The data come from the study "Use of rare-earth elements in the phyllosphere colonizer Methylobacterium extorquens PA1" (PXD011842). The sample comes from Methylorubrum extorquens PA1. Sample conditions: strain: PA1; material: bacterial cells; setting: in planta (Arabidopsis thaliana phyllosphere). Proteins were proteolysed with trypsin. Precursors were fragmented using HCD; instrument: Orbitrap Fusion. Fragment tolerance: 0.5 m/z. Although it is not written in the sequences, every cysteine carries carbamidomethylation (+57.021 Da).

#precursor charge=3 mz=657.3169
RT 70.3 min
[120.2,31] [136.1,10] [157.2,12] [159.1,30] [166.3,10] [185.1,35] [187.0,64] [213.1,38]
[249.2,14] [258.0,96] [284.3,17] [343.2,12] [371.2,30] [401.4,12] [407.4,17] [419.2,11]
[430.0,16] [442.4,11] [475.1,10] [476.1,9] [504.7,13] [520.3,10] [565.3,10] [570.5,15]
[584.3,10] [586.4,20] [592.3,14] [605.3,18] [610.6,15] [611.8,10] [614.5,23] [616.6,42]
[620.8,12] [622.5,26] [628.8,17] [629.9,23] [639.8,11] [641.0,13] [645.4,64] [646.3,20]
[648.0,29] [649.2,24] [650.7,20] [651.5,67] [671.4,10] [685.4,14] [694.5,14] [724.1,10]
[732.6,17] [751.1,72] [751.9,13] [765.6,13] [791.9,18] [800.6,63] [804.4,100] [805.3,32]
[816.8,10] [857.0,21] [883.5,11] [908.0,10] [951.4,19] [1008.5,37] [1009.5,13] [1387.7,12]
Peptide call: DAAIVLESYGFPDECKR (confident, 99%)
Mods: only the fixed ones; Theoretical neutral mass: 1968.9251 Da; Bonds covered: 11 of 16; Protein's organism: Methylorubrum extorquens; Measured neutral mass: 1968.929 Da
Assigned peaks:
[120.2,31](imm. F) [136.1,10](imm. Y) [157.2,12](y1-H2O) [159.1,30](a2) [166.3,10](unassigned) [185.1,35](unassigned) [187.0,64](b2) [213.1,38](unassigned)
[249.2,14](unassigned) [258.0,96](b3) [284.3,17](unassigned) [343.2,12](a4) [371.2,30](b4) [401.4,12](unassigned) [407.4,17](unassigned) [419.2,11](unassigned)
[430.0,16](unassigned) [442.4,11](unassigned) [475.1,10](unassigned) [476.1,9](unassigned) [504.7,13](y8(2+)) [520.3,10](unassigned) [565.3,10](b6-H2O) [570.5,15](unassigned)
[584.3,10](b11(2+)) [586.4,20](y9(2+)) [592.3,14](y4) [605.3,18](unassigned) [610.6,15](unassigned) [611.8,10](unassigned) [614.5,23](unassigned) [616.6,42](unassigned)
[620.8,12](y10-H2O(2+)) [622.5,26](unassigned) [628.8,17](unassigned) [629.9,23](y10(2+)) [639.8,11](unassigned) [641.0,13](unassigned) [645.4,64](unassigned) [646.3,20](unassigned)
[648.0,29](unassigned) [649.2,24](unassigned) [650.7,20](unassigned) [651.5,67](p-H2O(3+)) [671.4,10](unassigned) [685.4,14](y11-H2O(2+)) [694.5,14](y11(2+)) [724.1,10](unassigned)
[732.6,17](unassigned) [751.1,72](y12(2+)) [751.9,13](unassigned) [765.6,13](unassigned) [791.9,18](unassigned) [800.6,63](y13(2+)) [804.4,100](y6) [805.3,32](y6+i)
[816.8,10](unassigned) [857.0,21](y14(2+)) [883.5,11](y15-H2O(2+)) [908.0,10](unassigned) [951.4,19](y7) [1008.5,37](y8) [1009.5,13](y8+i) [1387.7,12](y11)